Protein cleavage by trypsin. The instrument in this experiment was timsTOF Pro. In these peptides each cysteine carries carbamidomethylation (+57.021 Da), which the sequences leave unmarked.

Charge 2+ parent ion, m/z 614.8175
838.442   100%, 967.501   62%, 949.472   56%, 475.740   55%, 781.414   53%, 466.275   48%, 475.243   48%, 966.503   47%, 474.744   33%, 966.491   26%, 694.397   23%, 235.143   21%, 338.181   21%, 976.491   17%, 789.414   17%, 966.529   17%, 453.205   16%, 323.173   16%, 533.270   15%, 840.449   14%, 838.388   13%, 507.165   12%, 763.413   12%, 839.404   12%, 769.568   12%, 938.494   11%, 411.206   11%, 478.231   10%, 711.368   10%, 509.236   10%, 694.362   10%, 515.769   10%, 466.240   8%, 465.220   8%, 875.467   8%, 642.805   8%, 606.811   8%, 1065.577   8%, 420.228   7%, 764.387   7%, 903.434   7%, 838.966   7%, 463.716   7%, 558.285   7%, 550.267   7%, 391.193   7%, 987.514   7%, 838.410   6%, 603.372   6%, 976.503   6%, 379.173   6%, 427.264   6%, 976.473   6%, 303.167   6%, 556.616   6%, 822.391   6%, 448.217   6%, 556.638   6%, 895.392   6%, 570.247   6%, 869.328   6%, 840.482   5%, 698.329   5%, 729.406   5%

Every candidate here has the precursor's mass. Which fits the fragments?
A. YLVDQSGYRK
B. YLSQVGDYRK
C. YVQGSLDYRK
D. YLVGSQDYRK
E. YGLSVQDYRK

C, that is, YVQGSLDYRK. Matched ions (b and y): 2 for A, 2 for B, 8 for C, 2 for D and 2 for E.

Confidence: 0.99
Labelled peaks: 838.442 (y7), 949.472 (y8-NH3), 781.414 (y6), 466.275 (y3), 475.243 (y8-NH3²⁺), 966.503 (y8), 474.744 (y8-H2O²⁺), 694.397 (y5), 235.143 (a2), 763.413 (y6-H2O), 411.206 (y7-NH3²⁺), 1065.577 (y9), 764.387 (y6-NH3), 391.193 (b3), 448.217 (b4)